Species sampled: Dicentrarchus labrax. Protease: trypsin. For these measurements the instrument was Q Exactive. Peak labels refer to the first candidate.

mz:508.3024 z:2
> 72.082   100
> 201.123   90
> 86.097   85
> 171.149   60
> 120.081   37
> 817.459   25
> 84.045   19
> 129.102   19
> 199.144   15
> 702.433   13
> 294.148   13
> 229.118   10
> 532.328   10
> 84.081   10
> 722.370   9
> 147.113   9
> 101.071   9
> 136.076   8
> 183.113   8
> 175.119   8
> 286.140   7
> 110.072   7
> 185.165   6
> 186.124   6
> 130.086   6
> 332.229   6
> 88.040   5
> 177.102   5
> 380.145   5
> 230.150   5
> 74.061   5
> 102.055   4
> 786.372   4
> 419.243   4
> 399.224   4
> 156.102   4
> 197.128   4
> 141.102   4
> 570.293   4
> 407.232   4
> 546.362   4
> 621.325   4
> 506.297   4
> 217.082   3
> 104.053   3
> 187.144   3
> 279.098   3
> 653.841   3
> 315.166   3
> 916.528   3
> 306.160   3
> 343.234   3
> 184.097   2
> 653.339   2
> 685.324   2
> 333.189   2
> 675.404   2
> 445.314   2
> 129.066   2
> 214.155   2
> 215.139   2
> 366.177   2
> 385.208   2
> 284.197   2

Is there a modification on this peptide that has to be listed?
Negative.

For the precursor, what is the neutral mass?
A neutral mass of 1014.590 Da follows from (m/z − 1.00728) × 2.

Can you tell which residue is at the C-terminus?
Arginine (R).

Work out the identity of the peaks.
y1 175.119, y2 306.160, y3 419.243, y4 532.328, y6 702.433, y7 817.459, y8 916.528, b2 199.144, a2 171.149, int. GLL 284.197, int. DGL 286.140, int. VDGL 385.208, int. DGLL 399.224, imm V 72.082, imm L/I 86.097, imm D 88.040, imm M 104.053

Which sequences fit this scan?
#1 VVDGLLIMR: 0.99

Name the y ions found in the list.
y1, y2, y3, y4, y6, y7 and y8.